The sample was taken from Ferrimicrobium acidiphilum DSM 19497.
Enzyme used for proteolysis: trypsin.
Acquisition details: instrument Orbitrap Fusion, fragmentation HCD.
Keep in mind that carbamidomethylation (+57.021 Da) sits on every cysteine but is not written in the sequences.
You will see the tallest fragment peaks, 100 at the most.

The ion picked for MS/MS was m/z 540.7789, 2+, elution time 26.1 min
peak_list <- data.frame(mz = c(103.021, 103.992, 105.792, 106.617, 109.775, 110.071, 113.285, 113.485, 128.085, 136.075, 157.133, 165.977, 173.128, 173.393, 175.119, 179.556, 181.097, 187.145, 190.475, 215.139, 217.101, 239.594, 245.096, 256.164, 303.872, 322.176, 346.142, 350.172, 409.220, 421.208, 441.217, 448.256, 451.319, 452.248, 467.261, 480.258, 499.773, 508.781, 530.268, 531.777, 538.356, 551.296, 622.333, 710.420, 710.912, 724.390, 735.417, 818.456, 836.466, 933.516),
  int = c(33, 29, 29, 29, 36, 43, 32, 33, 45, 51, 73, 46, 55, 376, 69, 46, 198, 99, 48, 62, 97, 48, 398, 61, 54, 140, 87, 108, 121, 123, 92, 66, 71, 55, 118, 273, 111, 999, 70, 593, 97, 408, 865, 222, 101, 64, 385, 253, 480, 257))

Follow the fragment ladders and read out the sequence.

Converting the precursor at m/z 540.7789 (2+) to neutral mass gives 1079.543 Da.

y ions in order from the C-terminus, measured from water plus a proton (19.018):
y1 175.119: +156.101 = R
y3 409.220: +234.101 = perhaps A + Y, or F + S, or H + P (order unknown)
y4 480.258: +71.038 = A
y5 551.296: +71.038 = A
y6 622.333: +71.037 = A
y7 735.417: +113.084 = L/I
y8 836.466: +101.049 = T
y9 933.516: +97.050 = P
From: last y ion; to: whole peptide (MH+); difference: 147.03 = M(+15.99)

The b ladder begins at 1.007 (a proton) and is read from the N-terminus:
b2 245.096: +244.089 = perhaps D + E, or M(+15.99) + P (order unknown)
b3 346.142: +101.046 = T
b5 530.268: +184.126 = perhaps A + L/I (order unknown)

These steps get as far as M[+15.9949]PTLAAA[234.101]R, leaving the gaps open. Mass does not tell L from I, so L stands for either.

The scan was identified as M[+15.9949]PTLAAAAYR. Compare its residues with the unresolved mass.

234.101: AY, 234.100 by calculation
Its calculated mass is 1079.543 Da, and the precursor gives 1079.543.

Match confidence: near certain
Identified fragments: 175.119 y1, 409.220 y3, 480.258 y4, 551.296 y5, 622.333 y6, 735.417 y7, 836.466 y8, 933.516 y9, 467.261 y9^2, 245.096 b2, 346.142 b3, 530.268 b5, 818.456 y8-H2O, 181.097 b2-CH4SO, 441.217 b4-H2O, 217.101 a2, 508.781 prec-CH4SO^2, 531.777 prec-H2O^2, 187.145 int. TL-CO, 215.139 int. TL, 256.164 int. LAA, 136.075 Y immonium